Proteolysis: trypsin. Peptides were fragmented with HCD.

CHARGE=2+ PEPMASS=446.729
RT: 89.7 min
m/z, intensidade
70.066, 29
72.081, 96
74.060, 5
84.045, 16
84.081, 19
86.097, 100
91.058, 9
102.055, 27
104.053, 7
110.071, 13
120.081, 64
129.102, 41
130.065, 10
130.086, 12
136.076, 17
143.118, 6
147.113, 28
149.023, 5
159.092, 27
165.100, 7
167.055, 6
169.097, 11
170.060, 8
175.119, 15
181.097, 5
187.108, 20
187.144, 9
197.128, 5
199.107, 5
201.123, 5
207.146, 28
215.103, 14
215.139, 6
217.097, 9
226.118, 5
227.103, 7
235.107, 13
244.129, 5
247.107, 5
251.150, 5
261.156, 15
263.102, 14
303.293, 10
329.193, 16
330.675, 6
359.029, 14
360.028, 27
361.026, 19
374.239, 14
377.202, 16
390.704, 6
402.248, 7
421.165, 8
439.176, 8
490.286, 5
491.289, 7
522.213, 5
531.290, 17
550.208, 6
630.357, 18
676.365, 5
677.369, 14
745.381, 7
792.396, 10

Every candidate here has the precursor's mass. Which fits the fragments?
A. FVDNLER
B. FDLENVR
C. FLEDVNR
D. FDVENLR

Candidate D.

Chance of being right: 98%
Assigned peaks:
- 175.119: y_1
- 402.248: y_3
- 531.290: y_4
- 630.357: y_5
- 745.381: y_6
- 263.102: b_2
- 235.107: a_2
- 72.081: Imm-V
- 84.045: Imm-E-H2O
- 86.097: Imm-L/I
- 102.055: Imm-E
- 120.081: Imm-F